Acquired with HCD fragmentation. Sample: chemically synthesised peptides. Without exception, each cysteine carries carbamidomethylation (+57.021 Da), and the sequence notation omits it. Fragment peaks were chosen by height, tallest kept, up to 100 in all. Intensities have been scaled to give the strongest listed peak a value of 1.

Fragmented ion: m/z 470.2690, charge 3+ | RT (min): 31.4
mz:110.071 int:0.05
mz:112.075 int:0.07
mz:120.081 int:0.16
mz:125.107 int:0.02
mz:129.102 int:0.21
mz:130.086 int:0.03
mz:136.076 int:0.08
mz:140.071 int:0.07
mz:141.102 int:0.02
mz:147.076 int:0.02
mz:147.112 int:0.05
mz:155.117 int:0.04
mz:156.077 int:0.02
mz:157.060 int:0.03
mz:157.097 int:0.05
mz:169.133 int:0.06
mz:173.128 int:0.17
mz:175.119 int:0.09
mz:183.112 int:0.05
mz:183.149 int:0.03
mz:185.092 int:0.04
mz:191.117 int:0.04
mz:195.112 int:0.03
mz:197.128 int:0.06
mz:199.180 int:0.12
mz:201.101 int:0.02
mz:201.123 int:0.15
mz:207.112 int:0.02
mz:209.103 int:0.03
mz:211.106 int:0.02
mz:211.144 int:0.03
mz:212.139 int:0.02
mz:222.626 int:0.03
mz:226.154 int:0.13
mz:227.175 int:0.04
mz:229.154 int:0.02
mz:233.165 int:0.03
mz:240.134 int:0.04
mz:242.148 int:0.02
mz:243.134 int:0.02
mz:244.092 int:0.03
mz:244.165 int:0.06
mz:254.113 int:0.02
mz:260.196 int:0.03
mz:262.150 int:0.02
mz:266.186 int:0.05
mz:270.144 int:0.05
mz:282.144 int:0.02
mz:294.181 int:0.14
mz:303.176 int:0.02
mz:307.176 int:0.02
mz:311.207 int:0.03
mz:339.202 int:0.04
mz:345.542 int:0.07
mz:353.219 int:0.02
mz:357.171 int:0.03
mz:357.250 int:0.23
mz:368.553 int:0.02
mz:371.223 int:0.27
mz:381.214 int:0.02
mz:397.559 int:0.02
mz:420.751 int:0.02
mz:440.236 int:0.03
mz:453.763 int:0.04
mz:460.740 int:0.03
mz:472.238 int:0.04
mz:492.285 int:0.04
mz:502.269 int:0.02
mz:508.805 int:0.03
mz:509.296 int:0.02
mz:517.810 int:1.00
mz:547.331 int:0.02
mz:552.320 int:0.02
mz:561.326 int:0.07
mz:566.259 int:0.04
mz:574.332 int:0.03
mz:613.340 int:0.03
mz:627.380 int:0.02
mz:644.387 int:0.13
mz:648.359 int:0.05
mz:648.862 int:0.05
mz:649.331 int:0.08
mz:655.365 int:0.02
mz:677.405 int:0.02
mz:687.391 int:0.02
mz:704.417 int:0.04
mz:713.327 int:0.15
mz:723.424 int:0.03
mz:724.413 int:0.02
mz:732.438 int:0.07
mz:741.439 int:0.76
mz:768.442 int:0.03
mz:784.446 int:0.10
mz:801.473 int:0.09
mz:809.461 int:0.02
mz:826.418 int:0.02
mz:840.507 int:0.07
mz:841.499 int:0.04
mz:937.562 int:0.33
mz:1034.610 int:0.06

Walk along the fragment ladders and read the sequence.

Taking the precursor at m/z 470.2690 with its charge of 3+, we get a neutral mass of 1407.785 Da.

Stepping through the y ions from the C-terminus, beginning from water plus a proton (19.018):
y1 147.112: +128.094 = K
y2 244.165: +97.053 = P
y4 547.331: +303.166 = possibly F + R
y5 644.387: +97.056 = P
y6 741.439: +97.052 = P
y7 840.507: +99.068 = V
y8 937.562: +97.055 = P
y9 1034.610: +97.048 = P
Last y ion to whole peptide (MH+): 374.18 = unidentified residues

b series, N-terminal residue first, counted from a proton (1.007):
b2 201.123: +200.116 = possibly L/I + S, or T + V
b? 472.238: +271.115 = possibly D + R

Across the two ladders, b 201.123 to the complement of y 1034.610: 174.07 = possibly S + S

The steps fix {200.116}{174.07}PPVPP{303.166}PK, where a mass stands for residues that they leave open.

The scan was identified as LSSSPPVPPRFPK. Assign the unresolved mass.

200.116 Da is LS, whose residues add up to 200.116.
174.07 Da is SS, whose residues add up to 174.064.
303.166 Da is RF, whose residues add up to 303.170.
Calculated mass 1407.787 Da; observed 1407.785 Da.

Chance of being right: 99%
Labelled peaks: 147.11 -> y1 | 244.17 -> y2 | 547.33 -> y4 | 644.39 -> y5 | 741.44 -> y6 | 371.22 -> y6(2+) | 840.51 -> y7 | 937.56 -> y8 | 1034.61 -> y9 | 517.81 -> y9(2+) | 561.33 -> y10(2+) | 648.36 -> y12(2+) | 201.12 -> b2 | 472.24 -> b5 | 129.10 -> y1-18 | 130.09 -> y1-17 | 226.15 -> y2-18 | 724.41 -> y6-17 | 509.30 -> y9-17(2+) | 552.32 -> y10-18(2+) | 183.11 -> b2-18 | 270.14 -> b3-18 | 173.13 -> a2 | 157.10 -> int SP-28 | 169.13 -> int PV-28 | 185.09 -> int SP | 195.11 -> int PP | 197.13 -> int PV | 282.14 -> int SPP | 294.18 -> int PPV | 381.21 -> int SPPV | 120.08 -> F immonium | 648.86 -> y12(2+) isotope